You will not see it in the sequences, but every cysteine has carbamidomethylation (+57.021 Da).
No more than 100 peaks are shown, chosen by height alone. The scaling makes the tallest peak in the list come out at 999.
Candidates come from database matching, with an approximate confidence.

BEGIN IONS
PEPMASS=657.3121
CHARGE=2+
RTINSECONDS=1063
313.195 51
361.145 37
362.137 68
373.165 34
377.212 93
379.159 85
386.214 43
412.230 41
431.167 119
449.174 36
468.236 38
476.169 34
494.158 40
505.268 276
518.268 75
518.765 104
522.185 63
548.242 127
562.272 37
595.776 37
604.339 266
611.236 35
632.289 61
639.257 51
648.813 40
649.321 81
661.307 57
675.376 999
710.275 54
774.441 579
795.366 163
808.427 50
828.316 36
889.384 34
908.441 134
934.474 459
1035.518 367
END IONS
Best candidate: DYTCVAVQTTR
Probability: 99%
Calculated monoisotopic mass: 1312.6082 Da | Precursor mass error: +1.1 ppm | Intensity explained: 66% | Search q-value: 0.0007 | Protein match: EGF-like domain-containing protein (P43SY_007673, A0AAD5M4S1) | Neutral mass: 1312.610 Da
Marked peaks: b3-H2O = 362.137 | y3 = 377.212 | y4 = 505.268 | y9(2+) = 518.268 | y5 = 604.339 | y6 = 675.376 | b6 = 710.275 | y7 = 774.441 | y8 = 934.474 | y9 = 1035.518

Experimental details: Sample organism: Pythium sp. PV So7. The study profiles the secreted/extracellular proteome (secretome) of the human and animal pathogenic oomycete Pythium insidiosum, strain Pi-S, a clinical isolate. Cell-free culture filtrates from cultures grown at ambient (25 °C) and body (37 °C) temperature were analysed in duplicate to find temperature-responsive secreted proteins. Conditions of this sample: strain: Pi-S; material: cell-free culture filtrate; medium: Sabouraud dextrose broth; time: 7 days; treatment: 25 °C (ambient temperature). The proteins had been digested by trypsin. The mass spectrometer was Bruker Daltonics micrOTOF series.